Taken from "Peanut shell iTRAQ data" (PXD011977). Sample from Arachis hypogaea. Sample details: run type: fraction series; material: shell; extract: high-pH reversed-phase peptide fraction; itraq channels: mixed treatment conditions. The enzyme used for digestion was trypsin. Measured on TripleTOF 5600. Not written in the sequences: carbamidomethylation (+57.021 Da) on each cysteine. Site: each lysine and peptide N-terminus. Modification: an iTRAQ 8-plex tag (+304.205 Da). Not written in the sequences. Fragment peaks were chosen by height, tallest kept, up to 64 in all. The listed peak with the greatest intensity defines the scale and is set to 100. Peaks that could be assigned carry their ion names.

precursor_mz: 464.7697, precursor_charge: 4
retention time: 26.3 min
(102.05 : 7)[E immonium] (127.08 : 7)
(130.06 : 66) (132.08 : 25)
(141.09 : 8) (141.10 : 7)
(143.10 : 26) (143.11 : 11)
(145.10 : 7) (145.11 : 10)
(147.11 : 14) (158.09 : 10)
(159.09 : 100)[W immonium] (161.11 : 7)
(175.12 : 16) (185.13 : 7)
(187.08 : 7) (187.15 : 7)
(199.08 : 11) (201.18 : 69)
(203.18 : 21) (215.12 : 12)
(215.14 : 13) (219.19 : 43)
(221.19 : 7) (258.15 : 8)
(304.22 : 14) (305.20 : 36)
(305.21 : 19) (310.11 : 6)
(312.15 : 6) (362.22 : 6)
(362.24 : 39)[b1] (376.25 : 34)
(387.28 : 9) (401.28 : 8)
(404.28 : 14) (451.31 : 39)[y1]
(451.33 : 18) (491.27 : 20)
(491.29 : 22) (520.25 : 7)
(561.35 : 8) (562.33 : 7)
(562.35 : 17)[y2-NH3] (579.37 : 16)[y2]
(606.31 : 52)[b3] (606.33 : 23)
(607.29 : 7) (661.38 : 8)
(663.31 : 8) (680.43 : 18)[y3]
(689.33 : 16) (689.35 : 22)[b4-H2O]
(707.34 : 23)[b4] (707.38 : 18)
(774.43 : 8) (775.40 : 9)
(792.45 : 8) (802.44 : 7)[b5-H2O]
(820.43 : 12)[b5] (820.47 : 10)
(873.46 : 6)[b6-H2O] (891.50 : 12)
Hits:
- GEDTLAVWTQK: 99%
Formula: C69[13C]14H134N20[15N]2O25
Calculated mass: 1855.0301 Da
Cleavages seen: 7 of 10
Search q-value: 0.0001
Source protein: Amine oxidase (Ahy_B01g055824, A0A445AXA0)
Location: 599-609
Taxon: Arachis hypogaea